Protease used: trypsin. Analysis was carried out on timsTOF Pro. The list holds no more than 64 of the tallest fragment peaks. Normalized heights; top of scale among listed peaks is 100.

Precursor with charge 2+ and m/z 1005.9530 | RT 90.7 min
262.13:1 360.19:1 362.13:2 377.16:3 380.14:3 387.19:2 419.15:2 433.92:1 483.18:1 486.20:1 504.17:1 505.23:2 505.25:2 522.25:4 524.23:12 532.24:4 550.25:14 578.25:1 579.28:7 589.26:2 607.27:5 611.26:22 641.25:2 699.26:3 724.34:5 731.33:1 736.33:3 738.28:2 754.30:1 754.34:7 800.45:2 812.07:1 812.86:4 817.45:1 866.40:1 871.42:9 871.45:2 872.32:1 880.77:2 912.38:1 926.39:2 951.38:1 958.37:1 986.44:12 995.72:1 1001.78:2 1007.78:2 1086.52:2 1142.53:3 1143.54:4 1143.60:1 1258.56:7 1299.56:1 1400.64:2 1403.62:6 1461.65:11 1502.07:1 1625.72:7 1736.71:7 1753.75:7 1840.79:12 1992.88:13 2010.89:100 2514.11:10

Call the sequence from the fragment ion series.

The precursor at m/z 1005.9530, charge 2+, has a neutral mass of 2009.891 Da.

y ladder, starting at 19.018 for water plus a proton, read from the C-terminus:
y2 262.13: +243.11 = a mass that would fit D + K, or G + W
y3 377.16: +115.03 = D
y4 524.23: +147.07 = F
y5 611.26: +87.03 = S
y6 724.34: +113.08 = L/I
y7 871.42: +147.08 = F
y8 986.44: +115.02 = D
y(n) 1142.53: +156.09 = a mass that would fit R, or G + V
y(n) 1461.65: +319.12 = an unassigned stretch
y(n) 1753.75: +292.10 = a mass that would fit E + Y
y(n) 1840.79: +87.04 = S
From the end of the y ladder to the whole peptide (MH+): 170.11 = a mass that would fit A + V, or G + L/I

The b ladder begins at 1.007 (a proton) and is read from the N-terminus:
b(n) 387.19: +386.18 = an unassigned stretch
b(n) 550.25: +163.06 = Y
b(n) 607.27: +57.02 = G
b(n) 754.34: +147.07 = F
b(n) 926.39: +172.05 = a mass that would fit D + G
b(n) 1400.64: +474.25 = an unassigned stretch

Across the two ladders, b 387.19 to the complement of y 1753.75: 129.03 = E
Across the two ladders, b 754.34 to the complement of y 1142.53: 115.04 = D
Across the two ladders, b 926.39 to the complement of y 1142.53: 57.01 = G
Across the two ladders, b 926.39 to the complement of y 986.44: 99.08 = V

Reading, N- to C-terminus: [gap 170.11]SEYGFDGVDFLSFD[gap 243.11] (unresolved stretches are given as masses). Leu and Ile weigh the same, so both are written L.

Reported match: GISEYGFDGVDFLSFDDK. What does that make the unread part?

The gap of 170.11 is GI, calculated 170.106.
The gap of 243.11 is DK, calculated 243.122.
Peptide mass: 2009.889 Da (calculated).

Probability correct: 99%
Ion assignments: 262.13 y2 | 377.16 y3 | 387.19 b4 | 483.18 internal YGFD | 522.25 a5 | 524.23 y4 | 532.24 b5-H2O | 550.25 b5 | 579.28 a6 | 589.26 b6-H2O | 607.27 b6 | 611.26 y5 | 724.34 y6 | 731.33 y13^2+ | 736.33 b7-H2O | 754.34 b7 | 812.86 y14^2+ | 871.42 y7 | 912.38 y16-NH3^2+ | 926.39 b9 | 986.44 y8 | 1142.53 y10 | 1400.64 b13 | 1461.65 y13 | 1736.71 y15-NH3 | 1753.75 y15 | 1840.79 y16 | 2010.89 precursor